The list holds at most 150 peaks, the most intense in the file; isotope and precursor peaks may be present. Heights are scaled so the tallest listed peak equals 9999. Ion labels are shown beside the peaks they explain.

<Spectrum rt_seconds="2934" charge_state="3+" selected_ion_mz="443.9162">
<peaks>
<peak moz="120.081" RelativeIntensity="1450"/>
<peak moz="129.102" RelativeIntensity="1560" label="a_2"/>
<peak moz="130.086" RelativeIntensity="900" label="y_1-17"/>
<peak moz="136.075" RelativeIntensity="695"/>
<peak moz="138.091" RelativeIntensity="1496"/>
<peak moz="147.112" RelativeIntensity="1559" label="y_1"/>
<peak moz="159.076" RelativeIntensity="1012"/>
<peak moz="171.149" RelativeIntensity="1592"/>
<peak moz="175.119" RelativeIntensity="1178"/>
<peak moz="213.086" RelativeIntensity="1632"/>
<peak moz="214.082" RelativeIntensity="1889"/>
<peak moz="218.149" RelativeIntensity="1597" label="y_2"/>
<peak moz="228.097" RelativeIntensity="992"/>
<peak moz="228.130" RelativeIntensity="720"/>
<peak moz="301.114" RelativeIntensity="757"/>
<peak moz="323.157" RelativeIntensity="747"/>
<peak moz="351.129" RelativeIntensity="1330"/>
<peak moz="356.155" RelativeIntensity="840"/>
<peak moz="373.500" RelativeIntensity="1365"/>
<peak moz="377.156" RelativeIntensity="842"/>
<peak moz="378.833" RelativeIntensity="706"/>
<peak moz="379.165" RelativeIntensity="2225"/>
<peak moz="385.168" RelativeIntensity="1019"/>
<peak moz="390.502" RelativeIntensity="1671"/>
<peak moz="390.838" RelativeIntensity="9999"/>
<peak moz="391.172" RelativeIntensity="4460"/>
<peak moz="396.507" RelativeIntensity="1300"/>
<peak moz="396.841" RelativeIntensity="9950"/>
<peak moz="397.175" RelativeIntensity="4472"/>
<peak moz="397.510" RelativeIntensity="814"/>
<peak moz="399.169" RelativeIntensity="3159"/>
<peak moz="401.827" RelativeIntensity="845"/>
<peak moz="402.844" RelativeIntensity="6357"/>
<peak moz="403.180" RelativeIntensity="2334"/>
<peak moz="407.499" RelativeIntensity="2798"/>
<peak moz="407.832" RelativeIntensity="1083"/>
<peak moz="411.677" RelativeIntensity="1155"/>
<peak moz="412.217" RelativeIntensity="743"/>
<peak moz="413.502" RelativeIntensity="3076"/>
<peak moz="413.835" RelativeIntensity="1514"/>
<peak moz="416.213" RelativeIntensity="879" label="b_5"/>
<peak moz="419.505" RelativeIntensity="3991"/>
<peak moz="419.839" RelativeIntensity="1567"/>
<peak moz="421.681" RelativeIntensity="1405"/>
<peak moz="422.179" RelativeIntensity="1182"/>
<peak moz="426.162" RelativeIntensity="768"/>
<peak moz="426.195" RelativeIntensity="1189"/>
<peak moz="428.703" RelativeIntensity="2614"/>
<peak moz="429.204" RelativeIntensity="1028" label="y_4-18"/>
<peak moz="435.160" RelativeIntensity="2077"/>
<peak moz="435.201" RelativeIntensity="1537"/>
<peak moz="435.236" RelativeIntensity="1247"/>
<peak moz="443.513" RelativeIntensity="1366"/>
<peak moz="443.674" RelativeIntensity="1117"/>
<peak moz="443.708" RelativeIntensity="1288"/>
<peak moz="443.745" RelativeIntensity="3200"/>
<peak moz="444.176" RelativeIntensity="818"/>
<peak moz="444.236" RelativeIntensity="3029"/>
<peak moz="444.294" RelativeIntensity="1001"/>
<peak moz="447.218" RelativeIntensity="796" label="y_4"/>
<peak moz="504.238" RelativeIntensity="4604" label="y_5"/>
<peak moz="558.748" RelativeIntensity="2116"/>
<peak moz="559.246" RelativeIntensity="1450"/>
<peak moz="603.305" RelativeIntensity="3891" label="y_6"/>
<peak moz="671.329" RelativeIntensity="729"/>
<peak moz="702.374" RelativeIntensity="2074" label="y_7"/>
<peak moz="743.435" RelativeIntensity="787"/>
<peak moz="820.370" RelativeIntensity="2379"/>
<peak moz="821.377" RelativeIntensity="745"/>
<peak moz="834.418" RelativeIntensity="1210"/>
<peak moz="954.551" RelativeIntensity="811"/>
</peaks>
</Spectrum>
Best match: VGTSALVVVGNDAK
P(correct): 99%
Mods: none
Molecular formula: C57H100N16O20
Precursor error: -2.4 ppm
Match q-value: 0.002
From protein: 50S ribosomal protein L4p (rpl4p, A0A060HNB3)
Organism: Nitrososphaera viennensis
Measured neutral mass: 1328.727 Da

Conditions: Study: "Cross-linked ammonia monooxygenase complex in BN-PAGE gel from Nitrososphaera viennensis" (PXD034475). Sampled organism(s): Nitrososphaera viennensis EN76. Conditions of this sample: strain: EN76; material: membrane protein complex (ammonia monooxygenase band); treatment: DSSO cross-linking; medium: freshwater medium with ammonium chloride and pyruvate, continuous culture; extract: DDM membrane extract, BN-PAGE band 7. Digest: trypsin. Note that the data were acquired on Q Exactive HF with HCD fragmentation.